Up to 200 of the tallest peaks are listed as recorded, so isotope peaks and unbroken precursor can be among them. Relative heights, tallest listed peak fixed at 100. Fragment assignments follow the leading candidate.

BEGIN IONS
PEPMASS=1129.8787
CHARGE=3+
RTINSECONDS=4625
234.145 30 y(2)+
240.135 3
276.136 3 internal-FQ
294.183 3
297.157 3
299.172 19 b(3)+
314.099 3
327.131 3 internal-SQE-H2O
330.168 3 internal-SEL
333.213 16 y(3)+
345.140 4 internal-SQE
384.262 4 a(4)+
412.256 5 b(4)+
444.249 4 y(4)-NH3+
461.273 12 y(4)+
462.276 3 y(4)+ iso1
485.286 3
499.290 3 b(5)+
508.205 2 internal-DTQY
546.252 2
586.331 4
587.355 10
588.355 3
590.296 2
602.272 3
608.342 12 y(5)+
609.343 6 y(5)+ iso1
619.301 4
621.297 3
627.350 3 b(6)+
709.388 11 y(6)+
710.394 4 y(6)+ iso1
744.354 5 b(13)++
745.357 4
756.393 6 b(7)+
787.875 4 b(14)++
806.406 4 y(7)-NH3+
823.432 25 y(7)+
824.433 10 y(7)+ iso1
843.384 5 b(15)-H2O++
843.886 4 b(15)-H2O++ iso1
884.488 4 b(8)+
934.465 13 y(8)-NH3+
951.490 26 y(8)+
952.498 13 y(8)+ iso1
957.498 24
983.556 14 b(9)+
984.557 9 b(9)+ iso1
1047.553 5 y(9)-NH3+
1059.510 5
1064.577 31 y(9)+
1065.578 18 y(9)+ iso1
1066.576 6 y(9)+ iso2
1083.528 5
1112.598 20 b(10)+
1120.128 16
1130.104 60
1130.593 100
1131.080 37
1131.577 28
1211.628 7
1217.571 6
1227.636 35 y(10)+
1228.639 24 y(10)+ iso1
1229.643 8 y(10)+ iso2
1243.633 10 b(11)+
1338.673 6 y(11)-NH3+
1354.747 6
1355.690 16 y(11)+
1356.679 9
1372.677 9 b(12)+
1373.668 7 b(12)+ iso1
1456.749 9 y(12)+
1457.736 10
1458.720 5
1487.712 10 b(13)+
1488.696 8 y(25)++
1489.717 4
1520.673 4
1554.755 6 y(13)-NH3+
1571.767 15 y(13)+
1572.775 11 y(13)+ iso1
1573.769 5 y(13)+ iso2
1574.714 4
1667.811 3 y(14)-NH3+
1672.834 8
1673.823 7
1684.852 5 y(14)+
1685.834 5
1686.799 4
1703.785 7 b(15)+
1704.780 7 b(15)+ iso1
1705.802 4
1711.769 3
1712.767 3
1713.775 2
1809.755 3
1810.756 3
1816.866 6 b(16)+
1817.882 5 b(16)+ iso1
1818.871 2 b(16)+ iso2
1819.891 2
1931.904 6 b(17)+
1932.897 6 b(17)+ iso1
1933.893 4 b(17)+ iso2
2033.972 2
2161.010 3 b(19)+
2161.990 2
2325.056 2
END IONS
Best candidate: ALNLSQEKVEMEDSELDTQYLQNTFQVSK
P(correct): 0.99
Could also be: none close
PTMs: none
Calculated monoisotopic mass: 3386.6188 Da
Mass error: -1.3 ppm
Intensity explained: 58%
Backbone bonds with an ion: 25 of 28
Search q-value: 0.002
Protein match: Breast cancer type 1 susceptibility protein homolog (Brca1, P48754)
Taxon: Mus musculus
Precursor neutral mass: 3386.614 Da

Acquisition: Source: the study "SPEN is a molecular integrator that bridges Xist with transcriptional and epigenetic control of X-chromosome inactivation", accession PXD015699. The sample was sourced from Mus musculus. Sample details: material: nuclear extract; extract: GFP-trap immunoprecipitate. Protease used: trypsin. Peptides were fragmented with HCD and the spectra were recorded on Q Exactive HF-X.